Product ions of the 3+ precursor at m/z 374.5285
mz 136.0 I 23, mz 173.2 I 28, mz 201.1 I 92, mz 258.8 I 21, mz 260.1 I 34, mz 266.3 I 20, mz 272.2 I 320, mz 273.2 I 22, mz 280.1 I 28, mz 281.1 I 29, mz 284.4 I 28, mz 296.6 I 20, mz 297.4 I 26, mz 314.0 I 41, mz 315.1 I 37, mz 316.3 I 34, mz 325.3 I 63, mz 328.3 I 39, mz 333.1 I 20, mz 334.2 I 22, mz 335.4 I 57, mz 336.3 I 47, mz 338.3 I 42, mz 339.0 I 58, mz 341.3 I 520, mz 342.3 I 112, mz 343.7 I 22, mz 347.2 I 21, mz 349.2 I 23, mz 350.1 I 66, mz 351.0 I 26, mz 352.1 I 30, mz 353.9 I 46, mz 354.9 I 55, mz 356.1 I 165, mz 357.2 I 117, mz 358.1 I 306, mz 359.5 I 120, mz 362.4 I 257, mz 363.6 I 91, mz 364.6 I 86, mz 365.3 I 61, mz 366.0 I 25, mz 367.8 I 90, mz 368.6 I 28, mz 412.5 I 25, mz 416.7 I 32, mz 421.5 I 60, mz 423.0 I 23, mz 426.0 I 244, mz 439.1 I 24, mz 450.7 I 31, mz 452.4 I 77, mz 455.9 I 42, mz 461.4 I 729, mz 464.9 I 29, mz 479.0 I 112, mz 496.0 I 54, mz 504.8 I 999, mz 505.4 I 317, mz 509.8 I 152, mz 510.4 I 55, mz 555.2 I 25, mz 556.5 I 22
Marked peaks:
m/z 439.1: y3 +S(ph)PR
m/z 461.4: y8²⁺
m/z 504.8: y9²⁺ +S
m/z 201.1: b2 +IS
m/z 272.2: y2 or b3
m/z 426.0: y7²⁺ or b8²⁺
Peptide: ISAPSVKS(ph)PR (confidence 0.60); ISAPS(ph)VKSPR (confidence 0.40)
The fragments leave the site open.

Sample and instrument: Sample organism: Arabidopsis thaliana. Recorded for this sample: material: guard cell protoplasts; extract: phosphopeptides (HAMMOC enrichment). The proteins were cleaved with trypsin. Recorded on LTQ Orbitrap. MS2 resolution: low (0.5 m/z tolerance).